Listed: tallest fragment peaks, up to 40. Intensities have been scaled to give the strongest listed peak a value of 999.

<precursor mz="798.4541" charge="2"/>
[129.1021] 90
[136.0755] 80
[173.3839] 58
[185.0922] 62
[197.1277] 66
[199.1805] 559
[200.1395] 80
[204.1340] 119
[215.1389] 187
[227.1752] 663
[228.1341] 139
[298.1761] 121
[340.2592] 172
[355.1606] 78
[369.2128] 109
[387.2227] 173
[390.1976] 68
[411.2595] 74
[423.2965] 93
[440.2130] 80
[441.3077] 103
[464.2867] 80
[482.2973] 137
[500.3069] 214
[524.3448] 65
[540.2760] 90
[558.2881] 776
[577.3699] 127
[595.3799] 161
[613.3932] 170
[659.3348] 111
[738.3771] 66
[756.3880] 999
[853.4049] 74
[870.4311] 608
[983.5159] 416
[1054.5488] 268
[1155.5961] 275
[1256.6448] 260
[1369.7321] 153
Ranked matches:
  LILTTAINPTPAGEGK (confidence 99%)
Formula: C71H122N18O23; Precursor error: +0.4 ppm; Intensity explained: 86%; Cleavages seen: 11 of 15; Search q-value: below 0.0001; Residues the ladder does not order: P11-A12, G13-E14, G15-K16
What each peak is: [(129.1021, "y1-H2O"), (197.1277, "internal LT-H2O"), (199.1805, "a2"), (200.1395, "internal IN-CO"), (204.1340, "y2"), (215.1389, "internal LT"), (227.1752, "b2"), (228.1341, "internal IN"), (340.2592, "b3"), (355.1606, "internal PAGE"), (387.2227, "internal LTTA"), (390.1976, "y4"), (423.2965, "b4-H2O"), (441.3077, "b4"), (524.3448, "b5-H2O"), (540.2760, "y6-H2O"), (558.2881, "y6"), (595.3799, "b6-H2O"), (613.3932, "b6"), (659.3348, "y7"), (738.3771, "y8-H2O"), (756.3880, "y8"), (853.4049, "y9-NH3"), (870.4311, "y9"), (983.5159, "y10"), (1054.5488, "y11"), (1155.5961, "y12"), (1256.6448, "y13"), (1369.7321, "y14")]

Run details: Label-free metaproteomics of stool microbes from healthy volunteers and ulcerative colitis patients, run in parallel with 16S rRNA sequencing, to find proteins differing between the groups. A subset of samples was also enriched with a biotinylated fluorophosphonate probe to profile active serine hydrolases. Sample conditions: organism: human gut microbiota; material: fecal microbes (stool). The proteins had been digested by trypsin. Which instrument and fragmentation? Orbitrap Fusion and HCD.